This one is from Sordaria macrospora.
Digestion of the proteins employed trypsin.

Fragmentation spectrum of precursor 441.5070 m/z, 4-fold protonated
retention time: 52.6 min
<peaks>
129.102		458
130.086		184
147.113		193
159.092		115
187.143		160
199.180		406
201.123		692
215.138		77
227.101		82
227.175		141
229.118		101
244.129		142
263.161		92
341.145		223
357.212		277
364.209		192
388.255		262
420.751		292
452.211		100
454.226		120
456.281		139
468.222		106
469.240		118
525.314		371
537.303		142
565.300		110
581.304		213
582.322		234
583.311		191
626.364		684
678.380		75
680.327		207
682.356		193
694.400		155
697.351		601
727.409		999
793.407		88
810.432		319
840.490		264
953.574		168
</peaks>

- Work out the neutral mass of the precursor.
  Subtract 1.00728 from the m/z and multiply the result by 4: 1761.999 Da.

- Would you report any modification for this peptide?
  No, nothing to report.

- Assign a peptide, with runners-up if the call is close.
  DLKPENLLLTTHGALK [99%]

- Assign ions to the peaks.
  727.409 -> y7, 201.123 -> a2, 626.364 -> y6, 697.351 -> b6, 129.102 -> y1-H2O, 199.180 -> internal LL-CO, 525.314 -> y5, 810.432 -> b7, 420.751 -> y8++, 357.212 -> b3, 840.490 -> y8, 388.255 -> y4, 341.145 -> internal PEN, 680.327 -> b6-NH3, 147.113 -> y1, 364.209 -> y7++, 583.311 -> b5, 130.086 -> y1-NH3, 953.574 -> y9, 187.143 -> internal LT-CO, 227.175 -> internal LL, 454.226 -> internal PENL, 469.240 -> internal KPEN, 565.300 -> b5-H2O, 229.118 -> b2, 263.161 -> y5++, 793.407 -> b7-NH3, 227.101 -> internal PE, 215.138 -> internal LT

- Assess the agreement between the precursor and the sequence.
  0.0 ppm, based on a calculated m/z of 441.5070.